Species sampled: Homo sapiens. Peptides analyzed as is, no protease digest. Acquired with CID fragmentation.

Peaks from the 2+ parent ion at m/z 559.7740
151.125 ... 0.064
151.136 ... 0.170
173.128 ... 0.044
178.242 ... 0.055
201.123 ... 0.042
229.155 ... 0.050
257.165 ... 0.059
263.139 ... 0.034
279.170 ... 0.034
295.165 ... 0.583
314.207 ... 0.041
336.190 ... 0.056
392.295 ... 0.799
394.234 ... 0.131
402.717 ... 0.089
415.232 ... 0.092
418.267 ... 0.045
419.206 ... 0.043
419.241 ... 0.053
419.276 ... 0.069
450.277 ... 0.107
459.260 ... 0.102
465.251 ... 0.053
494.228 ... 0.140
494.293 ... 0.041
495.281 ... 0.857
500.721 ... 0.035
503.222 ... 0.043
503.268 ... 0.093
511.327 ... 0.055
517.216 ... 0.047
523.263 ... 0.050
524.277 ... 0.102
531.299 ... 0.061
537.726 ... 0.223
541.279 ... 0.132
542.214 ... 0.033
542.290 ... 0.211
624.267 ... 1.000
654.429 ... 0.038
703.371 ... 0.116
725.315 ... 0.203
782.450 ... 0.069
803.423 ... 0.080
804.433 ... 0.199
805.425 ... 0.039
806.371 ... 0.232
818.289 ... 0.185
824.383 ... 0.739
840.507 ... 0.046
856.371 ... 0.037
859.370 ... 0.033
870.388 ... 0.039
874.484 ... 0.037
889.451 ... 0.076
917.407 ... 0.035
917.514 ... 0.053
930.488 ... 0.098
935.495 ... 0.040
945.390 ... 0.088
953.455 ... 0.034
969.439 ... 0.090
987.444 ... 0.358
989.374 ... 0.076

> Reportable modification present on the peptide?
No, none.

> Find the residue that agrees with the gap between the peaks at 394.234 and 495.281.
The gap is 101.047, which matches threonine (T), residue mass 101.048.

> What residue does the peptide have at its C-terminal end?
Leucine or isoleucine [L/I].

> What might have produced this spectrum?
- FFDDVTVYL	0.99

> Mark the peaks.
{"173.128": "internal-VT-CO", "201.123": "internal-VT", "263.139": "internal-VY", "295.165": "y(2)", "394.234": "y(3)", "495.281": "y(4)", "624.267": "b(5)", "725.315": "b(6)", "806.371": "b(7)-H2O", "824.383": "b(7)", "953.455": "y(8)-H2O", "969.439": "b(8)-H2O", "987.444": "b(8)"}

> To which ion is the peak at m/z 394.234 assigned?
m/z 394.234 is due to y(3), that is, the last 3 residues (VYL), charge 1+.